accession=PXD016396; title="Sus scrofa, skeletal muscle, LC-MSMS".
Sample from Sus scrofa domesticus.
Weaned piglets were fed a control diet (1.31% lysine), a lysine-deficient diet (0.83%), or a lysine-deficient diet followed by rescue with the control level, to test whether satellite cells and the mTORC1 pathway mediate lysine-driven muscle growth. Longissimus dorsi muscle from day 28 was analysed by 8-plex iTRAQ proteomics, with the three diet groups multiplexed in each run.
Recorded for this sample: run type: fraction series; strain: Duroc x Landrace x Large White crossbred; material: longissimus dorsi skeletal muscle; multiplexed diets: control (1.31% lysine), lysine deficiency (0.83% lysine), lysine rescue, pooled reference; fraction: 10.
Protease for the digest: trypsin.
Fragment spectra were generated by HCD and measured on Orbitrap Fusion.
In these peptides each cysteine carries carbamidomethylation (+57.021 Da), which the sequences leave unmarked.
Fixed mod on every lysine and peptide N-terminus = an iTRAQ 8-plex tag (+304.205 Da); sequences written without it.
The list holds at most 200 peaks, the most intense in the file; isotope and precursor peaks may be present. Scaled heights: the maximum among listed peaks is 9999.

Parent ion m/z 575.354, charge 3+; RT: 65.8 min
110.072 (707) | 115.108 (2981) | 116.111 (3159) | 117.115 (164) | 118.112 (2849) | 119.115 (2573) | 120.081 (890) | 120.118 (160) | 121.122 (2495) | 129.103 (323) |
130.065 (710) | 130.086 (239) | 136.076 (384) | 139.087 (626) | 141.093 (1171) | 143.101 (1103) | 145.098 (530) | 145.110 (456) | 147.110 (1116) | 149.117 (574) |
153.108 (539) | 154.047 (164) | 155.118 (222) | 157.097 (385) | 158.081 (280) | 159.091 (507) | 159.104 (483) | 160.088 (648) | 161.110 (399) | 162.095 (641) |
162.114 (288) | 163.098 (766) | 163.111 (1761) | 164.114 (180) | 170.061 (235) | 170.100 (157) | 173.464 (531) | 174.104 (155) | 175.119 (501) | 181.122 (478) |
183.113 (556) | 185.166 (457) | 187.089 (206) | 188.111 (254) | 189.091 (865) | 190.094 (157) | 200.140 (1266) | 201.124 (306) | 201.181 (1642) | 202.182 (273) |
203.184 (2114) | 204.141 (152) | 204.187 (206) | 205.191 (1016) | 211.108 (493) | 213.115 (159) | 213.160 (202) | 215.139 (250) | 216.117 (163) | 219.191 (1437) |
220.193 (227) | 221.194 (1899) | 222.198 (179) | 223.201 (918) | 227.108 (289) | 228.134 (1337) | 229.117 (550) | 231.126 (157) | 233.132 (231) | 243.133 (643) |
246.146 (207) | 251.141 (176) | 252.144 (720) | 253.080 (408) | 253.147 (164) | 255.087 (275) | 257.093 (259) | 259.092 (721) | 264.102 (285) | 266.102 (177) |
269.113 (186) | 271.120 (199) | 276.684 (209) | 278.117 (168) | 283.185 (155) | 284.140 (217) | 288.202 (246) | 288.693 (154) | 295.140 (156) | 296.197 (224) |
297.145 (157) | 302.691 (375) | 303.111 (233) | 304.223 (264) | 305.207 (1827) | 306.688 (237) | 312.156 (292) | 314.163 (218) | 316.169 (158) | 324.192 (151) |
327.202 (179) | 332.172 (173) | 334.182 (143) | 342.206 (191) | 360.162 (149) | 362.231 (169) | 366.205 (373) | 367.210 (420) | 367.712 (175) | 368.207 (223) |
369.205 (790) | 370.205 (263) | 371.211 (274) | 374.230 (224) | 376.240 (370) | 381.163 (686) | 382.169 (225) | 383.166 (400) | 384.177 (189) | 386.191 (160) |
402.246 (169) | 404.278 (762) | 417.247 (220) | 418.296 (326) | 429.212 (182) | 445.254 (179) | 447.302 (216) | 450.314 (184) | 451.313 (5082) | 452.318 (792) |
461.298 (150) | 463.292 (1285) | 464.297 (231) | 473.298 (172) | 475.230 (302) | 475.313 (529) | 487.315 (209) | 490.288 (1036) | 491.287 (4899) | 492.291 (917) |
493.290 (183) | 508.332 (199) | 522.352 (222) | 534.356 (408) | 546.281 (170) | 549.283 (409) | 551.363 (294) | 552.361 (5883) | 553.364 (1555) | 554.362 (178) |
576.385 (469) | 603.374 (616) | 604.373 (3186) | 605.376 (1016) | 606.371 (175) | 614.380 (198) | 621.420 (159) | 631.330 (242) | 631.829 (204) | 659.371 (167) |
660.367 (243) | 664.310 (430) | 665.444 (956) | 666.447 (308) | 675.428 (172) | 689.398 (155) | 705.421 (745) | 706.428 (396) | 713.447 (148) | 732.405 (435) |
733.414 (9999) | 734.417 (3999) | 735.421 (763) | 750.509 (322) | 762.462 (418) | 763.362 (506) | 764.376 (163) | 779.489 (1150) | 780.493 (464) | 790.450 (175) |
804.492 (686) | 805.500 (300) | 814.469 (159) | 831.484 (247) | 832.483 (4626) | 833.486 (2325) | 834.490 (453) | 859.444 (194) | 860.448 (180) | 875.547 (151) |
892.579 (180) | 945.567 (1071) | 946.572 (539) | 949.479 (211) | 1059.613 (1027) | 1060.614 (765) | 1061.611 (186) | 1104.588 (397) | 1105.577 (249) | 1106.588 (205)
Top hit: WLEVINITK
Certainty: 0.99
PTMs: only the fixed ones
Theoretical neutral mass: 1723.0494 Da
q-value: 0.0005
Neutral mass: 1723.040 Da
Order taken from the database: none
Peak labels:
ion	m/z
reporter ion	115.108
reporter ion	116.111
reporter ion	117.115
reporter ion	118.112
reporter ion	119.115
reporter ion	120.118
reporter ion	121.122
Imm-W	159.091
int(VI-CO)	185.166
int(IN-CO)	200.140
int(EV-CO)	201.124
int(EV-H2O)	211.108
int(VI)	213.160
int(IT)	215.139
int(IN)	228.134
int(EV)	229.117
int(LE)	243.133
y2(2+)	276.684
int(VIN)	327.202
y7(3+)	374.230
y1	451.313
y1+i	452.318
a1	463.292
a1+i	464.297
y6-H2O(2+)	487.315
b1	491.287
b1+i	492.291
b1+2i	493.290
y2-H2O	534.356
y2	552.361
y2+i	553.364
b2	604.373
b2+i	605.376
y3	665.444
y3+i	666.447
a3	705.421
a3+i	706.428
b3	733.414
b3+i	734.417
b3+2i	735.421
y4-NH3	762.462
y4	779.489
y4+i	780.493
a4	804.492
a4+i	805.500
b4-H2O	814.469
b4	832.483
b4+i	833.486
b4+2i	834.490
y5-NH3	875.547
y5	892.579
b5	945.567
b5+i	946.572
b6	1059.613
b6+i	1060.614
b6+2i	1061.611